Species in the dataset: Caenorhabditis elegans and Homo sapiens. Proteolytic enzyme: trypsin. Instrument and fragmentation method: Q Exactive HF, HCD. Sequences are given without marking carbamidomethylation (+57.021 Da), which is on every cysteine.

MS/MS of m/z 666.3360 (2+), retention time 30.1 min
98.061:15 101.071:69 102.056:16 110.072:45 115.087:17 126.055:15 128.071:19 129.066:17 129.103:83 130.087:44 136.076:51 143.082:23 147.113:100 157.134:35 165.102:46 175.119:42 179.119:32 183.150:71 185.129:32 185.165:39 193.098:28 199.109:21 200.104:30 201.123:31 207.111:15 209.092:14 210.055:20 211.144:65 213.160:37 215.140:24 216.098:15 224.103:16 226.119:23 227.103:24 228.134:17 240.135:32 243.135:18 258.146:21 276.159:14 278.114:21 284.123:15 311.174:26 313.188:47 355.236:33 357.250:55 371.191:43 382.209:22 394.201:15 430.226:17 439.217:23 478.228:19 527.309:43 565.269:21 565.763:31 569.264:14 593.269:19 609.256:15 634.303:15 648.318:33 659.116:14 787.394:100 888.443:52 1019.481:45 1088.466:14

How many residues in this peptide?
Its length is 11 residues.

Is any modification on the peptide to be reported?
None.

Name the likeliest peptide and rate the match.
LAQMTPEEREK, 99%

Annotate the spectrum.
y1	147.11
y6	787.39
y1-H2O	129.10
imm Q	101.07
y7	888.44
b3	313.19
y8	1019.48
y1-NH3	130.09
a2	157.13
b2	185.13
y9-NH3++	565.76
y9-H2O++	565.27
y2-H2O	258.15
imm E	102.06
y6++	394.20
y2	276.16

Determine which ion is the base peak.
You are looking at y1 at m/z 147.113, which corresponds to the last residue (K), charge 1+.